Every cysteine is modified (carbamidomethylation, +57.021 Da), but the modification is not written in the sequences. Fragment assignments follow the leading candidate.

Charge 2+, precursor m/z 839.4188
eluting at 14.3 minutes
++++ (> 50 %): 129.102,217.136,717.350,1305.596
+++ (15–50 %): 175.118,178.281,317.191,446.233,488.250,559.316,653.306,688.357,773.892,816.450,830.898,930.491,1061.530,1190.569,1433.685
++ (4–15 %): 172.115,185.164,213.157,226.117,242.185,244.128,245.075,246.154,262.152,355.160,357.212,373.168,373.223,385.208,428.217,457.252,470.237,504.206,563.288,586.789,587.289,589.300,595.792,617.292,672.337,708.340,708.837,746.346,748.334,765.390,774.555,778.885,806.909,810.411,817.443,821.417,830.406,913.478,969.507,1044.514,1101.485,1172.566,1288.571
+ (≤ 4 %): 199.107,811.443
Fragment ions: y1 at 175.118; a2 at 217.136; LK internal at 242.185; KD internal at 244.128; DE internal at 245.075; y2 at 246.154; y3 at 317.191; KDE-H2O internal at 355.160; LKD internal at 357.212; KDE internal at 373.168; b3 at 373.223; IEAA internal at 385.208; y4-H2O at 428.217; y4 at 446.233; b4-H2O at 470.237; b4 at 488.250; KDEM internal at 504.206; y5 at 559.316; y10-H2O(2+) at 586.789; y10-H2O(2+) iso1 at 587.289; a5 at 589.300; y10(2+) at 595.792; b5 at 617.292; y11(2+) at 653.306; y6 at 688.357; y12-H2O(2+) at 708.340; y12-NH3(2+) at 708.837; y12(2+) at 717.350; b6 at 748.334; y13-NH3(2+) at 765.390; y13(2+) at 773.892; y7 at 816.450; prec-H2O(2+) at 830.406; prec-NH3(2+) at 830.898; y8-NH3 at 913.478; y8 at 930.491; y9-NH3 at 1044.514; y9 at 1061.530; b9-H2O at 1101.485; y10-H2O at 1172.566; y10 at 1190.569; y11-NH3 at 1288.571; y11 at 1305.596; y12 at 1433.685
Call: MLKDEMNKEIEAAR [0.99]
Mods: none; Molecular formula: C69H120N20O24S2; Calculated mass: 1676.8226 Da; Precursor error: +0.3 ppm; Matched intensity: 78%; Backbone bonds with an ion: 13 of 13; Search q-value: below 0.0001; Organism: Mus musculus; Observed mass: 1676.823 Da

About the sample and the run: Taxonomy: Mus musculus. Proteolysis was carried out with trypsin. MS2 spectra: HCD, acquired on LTQ Orbitrap Elite.